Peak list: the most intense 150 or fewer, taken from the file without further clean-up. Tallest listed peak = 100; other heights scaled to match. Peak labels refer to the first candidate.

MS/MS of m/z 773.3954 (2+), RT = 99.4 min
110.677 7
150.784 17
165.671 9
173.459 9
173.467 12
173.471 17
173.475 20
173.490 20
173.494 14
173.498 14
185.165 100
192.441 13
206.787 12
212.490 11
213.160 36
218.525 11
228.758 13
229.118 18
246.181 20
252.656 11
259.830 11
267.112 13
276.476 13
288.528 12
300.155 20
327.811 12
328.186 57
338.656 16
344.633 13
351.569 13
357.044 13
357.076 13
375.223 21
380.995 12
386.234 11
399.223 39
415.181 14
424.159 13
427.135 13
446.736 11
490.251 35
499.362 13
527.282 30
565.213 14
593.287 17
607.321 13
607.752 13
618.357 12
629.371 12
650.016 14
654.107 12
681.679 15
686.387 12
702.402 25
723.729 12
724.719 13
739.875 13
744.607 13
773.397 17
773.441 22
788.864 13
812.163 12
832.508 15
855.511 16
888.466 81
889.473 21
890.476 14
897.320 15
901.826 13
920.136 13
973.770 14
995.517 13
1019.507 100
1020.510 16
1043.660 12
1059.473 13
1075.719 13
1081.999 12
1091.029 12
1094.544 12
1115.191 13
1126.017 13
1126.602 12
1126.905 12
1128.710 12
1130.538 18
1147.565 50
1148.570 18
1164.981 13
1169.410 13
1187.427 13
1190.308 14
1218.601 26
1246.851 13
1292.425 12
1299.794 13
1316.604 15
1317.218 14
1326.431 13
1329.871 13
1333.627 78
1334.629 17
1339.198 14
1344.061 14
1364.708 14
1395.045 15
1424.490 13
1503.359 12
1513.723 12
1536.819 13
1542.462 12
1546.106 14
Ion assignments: [(1019.507, "y(9)"), (185.165, "a(2)"), (888.466, "y(8)"), (1333.627, "y(12)"), (328.186, "b(3)"), (1147.565, "y(10)"), (399.223, "b(4)"), (213.160, "b(2)"), (490.251, "y(4)"), (527.282, "b(5)"), (1218.601, "y(11)"), (702.402, "y(6)"), (889.473, "y(8)+i"), (375.223, "y(3)"), (300.155, "internal-LDA"), (246.181, "y(2)"), (1130.538, "y(10)-NH3"), (1148.570, "y(10)+i"), (1334.629, "y(12)+i"), (773.397, "precursor²⁺"), (1020.510, "y(9)+i"), (1316.604, "y(12)-NH3"), (890.476, "y(8)+2i")]
Possible sequences:
1) VLDAQMDALVDEVK [99%]
Modifications: none
Chemical formula: C66H112N16O24S
Theoretical neutral mass: 1544.7756 Da
Mass error: +0.4 ppm
Explained intensity: 42%
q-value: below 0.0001
From protein: Chloroplast triosephosphate isomerase (TIM, Q5S7Y5)
Organism: Chlamydomonas reinhardtii
Residues whose order the peaks leave open: V1-L2, D7-A8, L9-V10, V13-K14

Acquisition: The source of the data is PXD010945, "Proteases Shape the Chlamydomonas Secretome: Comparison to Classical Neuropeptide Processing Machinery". The sample analysed here came from Chlamydomonas reinhardtii. The proteins had been digested by trypsin. Data were collected on Orbitrap Fusion.